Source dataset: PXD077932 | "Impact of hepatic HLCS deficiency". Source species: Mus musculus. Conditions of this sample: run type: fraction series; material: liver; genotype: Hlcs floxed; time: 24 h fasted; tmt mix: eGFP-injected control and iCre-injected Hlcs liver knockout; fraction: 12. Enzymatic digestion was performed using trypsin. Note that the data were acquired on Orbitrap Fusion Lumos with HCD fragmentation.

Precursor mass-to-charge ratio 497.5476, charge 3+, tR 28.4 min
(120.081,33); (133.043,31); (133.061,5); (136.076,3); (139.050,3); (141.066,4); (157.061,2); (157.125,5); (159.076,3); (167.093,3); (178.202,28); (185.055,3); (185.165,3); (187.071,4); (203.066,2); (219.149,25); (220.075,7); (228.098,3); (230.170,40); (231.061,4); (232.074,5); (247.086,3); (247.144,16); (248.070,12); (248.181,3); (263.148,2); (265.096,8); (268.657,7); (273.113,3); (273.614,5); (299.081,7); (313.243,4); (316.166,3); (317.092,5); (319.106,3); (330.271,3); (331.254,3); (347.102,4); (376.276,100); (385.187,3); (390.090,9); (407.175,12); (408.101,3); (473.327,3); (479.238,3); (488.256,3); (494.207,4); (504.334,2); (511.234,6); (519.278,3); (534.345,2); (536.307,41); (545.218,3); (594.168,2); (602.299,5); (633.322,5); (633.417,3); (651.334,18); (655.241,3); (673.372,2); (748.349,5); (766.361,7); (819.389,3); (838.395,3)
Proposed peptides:
* FVC[Carbamidomethyl]SC[Carbamidomethyl]ADDC[Carbamidomethyl]K[TMT6plex] [99%]
Formula: C57[13C]4H96N15[15N]O21S3
Precursor mass error: +0.5 ppm
Source protein: Ectonucleotide pyrophosphatase/phosphodiesterase family member 1 (Enpp1, P06802)
Stretches of unproven order: F1-V2, C5-A6
What each peak is: 376.28: y1, 536.31: y2, 230.17: whole tag, 120.08: F immonium, 133.04: C(cam) immonium, 219.15: a2, 651.33: y3, 247.14: b2, 248.07: internal-C[Carbamidomethyl]S, 407.18: b3, 390.09: internal-C[Carbamidomethyl]SC[Carbamidomethyl]-H2O, 766.36: y4, 220.08: internal-C[Carbamidomethyl]S-CO, 268.66: y2²⁺, 633.32: y3-H2O, 232.07: internal-C[Carbamidomethyl]A, 748.35: y4-H2O, 187.07: internal-AD, 231.06: internal-DD, 347.10: internal-C[Carbamidomethyl]AD, 494.21: b4, 819.39: y5-H2O, 408.10: internal-C[Carbamidomethyl]SC[Carbamidomethyl], 519.28: y2-NH3, 319.11: internal-SC[Carbamidomethyl]A, 159.08: internal-AD-CO, 203.07: internal-DD-CO